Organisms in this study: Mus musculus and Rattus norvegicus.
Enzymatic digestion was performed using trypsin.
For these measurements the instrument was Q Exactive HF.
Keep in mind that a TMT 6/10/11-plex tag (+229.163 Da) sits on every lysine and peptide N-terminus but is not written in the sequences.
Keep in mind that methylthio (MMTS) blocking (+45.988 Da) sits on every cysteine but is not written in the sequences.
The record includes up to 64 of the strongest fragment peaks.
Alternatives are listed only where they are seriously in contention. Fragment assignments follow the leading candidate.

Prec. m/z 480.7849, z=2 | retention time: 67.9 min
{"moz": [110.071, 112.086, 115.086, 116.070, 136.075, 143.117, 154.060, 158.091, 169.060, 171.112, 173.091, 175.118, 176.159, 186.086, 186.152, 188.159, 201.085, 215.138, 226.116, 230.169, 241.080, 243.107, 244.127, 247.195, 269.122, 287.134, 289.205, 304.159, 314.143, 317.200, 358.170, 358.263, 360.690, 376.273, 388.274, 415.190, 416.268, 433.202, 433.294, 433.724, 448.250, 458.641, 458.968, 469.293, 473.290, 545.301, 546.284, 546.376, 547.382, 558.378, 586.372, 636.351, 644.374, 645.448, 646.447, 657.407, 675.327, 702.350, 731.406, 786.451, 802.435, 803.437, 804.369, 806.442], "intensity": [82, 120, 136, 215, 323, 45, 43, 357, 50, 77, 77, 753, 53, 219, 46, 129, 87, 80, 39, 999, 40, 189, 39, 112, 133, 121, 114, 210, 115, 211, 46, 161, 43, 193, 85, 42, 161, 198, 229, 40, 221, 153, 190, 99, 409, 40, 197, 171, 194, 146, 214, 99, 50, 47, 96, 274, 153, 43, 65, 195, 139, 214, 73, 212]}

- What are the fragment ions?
  112.086 -> imm(R-NH3) | 158.091 -> y1-NH3 | 175.118 -> y1 | 230.169 -> whole tag | 287.134 -> y2-NH3 | 289.205 -> a1 | 304.159 -> y2 | 317.200 -> b1 | 358.170 -> y3-NH3 | 388.274 -> a2 | 416.268 -> b2 | 473.290 -> b3 | 545.301 -> y5 | 558.378 -> a4 | 586.372 -> b4 | 644.374 -> y6 | 657.407 -> b5 | 786.451 -> b6

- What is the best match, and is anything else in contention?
  SVGLAER
How sure: 98%

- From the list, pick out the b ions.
  b1, b2, b3, b4, b5 and b6.